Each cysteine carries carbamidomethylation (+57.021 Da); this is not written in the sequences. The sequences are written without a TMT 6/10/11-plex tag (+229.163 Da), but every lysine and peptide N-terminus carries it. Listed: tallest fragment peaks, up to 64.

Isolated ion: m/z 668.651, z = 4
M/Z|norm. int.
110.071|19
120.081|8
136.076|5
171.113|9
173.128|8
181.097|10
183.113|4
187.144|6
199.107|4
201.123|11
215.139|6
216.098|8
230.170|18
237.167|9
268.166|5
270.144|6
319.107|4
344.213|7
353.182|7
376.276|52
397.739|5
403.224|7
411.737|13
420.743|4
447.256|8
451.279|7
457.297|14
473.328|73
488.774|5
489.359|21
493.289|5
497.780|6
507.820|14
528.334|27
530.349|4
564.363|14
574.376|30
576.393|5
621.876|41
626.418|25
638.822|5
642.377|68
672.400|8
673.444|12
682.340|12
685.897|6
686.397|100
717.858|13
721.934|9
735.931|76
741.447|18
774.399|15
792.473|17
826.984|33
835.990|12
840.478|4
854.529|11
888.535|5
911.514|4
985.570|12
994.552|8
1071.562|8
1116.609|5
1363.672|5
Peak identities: 376.276 = y1; 473.328 = y2; 237.167 = y2++; 574.376 = y3; 673.444 = y4; 888.535 = y6; 451.279 = b4++; 507.820 = b5++; 564.363 = b6++; 621.876 = b7++; 686.397 = b8++; 735.931 = b9++; 792.473 = b10++; 835.990 = b11++; 826.984 = b11-H2O++; 171.113 = internal-TP-CO; 173.128 = internal-IS-CO; 181.097 = internal-TP-H2O; 183.113 = internal-IS-H2O; 199.107 = internal-TP; 201.123 = internal-IS; 216.098 = internal-SQ; 230.170 = tag ion
Matches:
* AKNEILDEVISLSQVTPK [confident]
Chemical formula: C111[13C]12H210N25[15N]3O36 | Calculated monoisotopic mass: 2670.5776 Da | Cleavages seen: 13 of 17 | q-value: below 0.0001 | Stretches of unproven order: A1-E4, S13-Q14

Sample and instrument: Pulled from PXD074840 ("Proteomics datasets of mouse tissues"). The sample was obtained from Mus musculus. The proteins were cleaved with trypsin. Instrument used: Orbitrap Exploris 240. Fragmentation used: HCD.